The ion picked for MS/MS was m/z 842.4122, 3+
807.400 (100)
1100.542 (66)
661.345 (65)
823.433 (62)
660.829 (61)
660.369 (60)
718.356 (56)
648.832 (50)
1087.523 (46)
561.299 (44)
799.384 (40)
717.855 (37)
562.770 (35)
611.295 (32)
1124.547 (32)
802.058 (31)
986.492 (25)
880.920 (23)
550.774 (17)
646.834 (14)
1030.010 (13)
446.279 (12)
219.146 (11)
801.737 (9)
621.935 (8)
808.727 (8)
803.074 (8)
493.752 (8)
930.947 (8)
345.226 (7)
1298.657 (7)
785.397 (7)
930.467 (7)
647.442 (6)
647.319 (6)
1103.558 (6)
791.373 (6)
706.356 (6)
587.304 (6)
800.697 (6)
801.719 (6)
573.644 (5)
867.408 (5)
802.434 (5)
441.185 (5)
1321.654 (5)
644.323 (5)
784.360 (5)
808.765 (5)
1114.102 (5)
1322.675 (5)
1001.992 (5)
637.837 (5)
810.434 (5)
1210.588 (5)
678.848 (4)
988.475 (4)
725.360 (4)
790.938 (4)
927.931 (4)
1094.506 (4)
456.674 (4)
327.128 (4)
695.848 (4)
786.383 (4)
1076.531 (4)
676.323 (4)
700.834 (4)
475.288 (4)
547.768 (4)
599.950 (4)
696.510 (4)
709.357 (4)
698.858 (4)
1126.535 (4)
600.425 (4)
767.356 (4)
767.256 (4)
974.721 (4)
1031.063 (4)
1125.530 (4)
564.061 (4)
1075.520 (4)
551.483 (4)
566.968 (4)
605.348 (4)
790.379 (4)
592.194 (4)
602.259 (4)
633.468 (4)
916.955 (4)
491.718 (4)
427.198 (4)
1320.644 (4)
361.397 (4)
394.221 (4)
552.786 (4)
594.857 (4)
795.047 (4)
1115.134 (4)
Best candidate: [Carbamidomethyl]-FVDGLMIHSGDPVNYYVDTAVR
Confidence in the match: very low
Other possibilities: none found
Measured neutral mass: 2524.215 Da
Annotation: 345.226 -> y3, 446.279 -> y4, 493.752 -> y8²⁺, 550.774 -> y9²⁺, 561.299 -> y5, 648.832 -> y11²⁺, 660.369 -> y6, 706.356 -> y12²⁺, 823.433 -> y7, 986.492 -> y8, 1100.542 -> y9, 1126.535 -> b20²⁺

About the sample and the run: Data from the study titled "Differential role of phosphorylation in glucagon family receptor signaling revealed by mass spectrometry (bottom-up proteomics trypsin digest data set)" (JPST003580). Organism of origin: Homo sapiens. The sample: strain: FreeStyle 293-F; material: cells; treatment: vehicle (DMSO); time: 10 min. enzyme=trypsin.